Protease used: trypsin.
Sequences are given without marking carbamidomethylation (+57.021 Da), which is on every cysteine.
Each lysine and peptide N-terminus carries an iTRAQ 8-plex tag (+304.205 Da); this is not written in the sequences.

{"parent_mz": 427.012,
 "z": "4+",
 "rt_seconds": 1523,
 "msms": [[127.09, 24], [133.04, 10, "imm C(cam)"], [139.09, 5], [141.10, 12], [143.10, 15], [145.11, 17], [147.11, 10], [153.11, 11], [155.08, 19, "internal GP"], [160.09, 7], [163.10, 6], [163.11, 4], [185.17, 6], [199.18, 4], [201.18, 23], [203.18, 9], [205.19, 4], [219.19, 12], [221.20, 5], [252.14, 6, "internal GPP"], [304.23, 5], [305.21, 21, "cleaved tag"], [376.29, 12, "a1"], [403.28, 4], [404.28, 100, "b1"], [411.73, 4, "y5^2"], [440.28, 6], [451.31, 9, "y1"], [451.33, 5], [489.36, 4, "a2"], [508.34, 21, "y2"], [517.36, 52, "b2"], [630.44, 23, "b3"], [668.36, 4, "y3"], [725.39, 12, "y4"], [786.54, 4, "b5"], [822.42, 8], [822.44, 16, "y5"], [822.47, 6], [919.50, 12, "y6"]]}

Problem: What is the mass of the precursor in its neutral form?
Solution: 1704.019 Da, i.e. (m/z − 1.00728) × 4.

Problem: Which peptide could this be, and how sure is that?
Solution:
1) VILVGPPGCGK, probability 99%

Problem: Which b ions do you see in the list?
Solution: b1, b2, b3 and b5.

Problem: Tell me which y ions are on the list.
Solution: y1, y2, y3, y4, y5 and y6.

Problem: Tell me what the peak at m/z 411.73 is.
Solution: You are looking at y5^2 at m/z 411.73, which corresponds to the last 5 residues (PGCGK), charge 2+.

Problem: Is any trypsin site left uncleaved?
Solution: None present.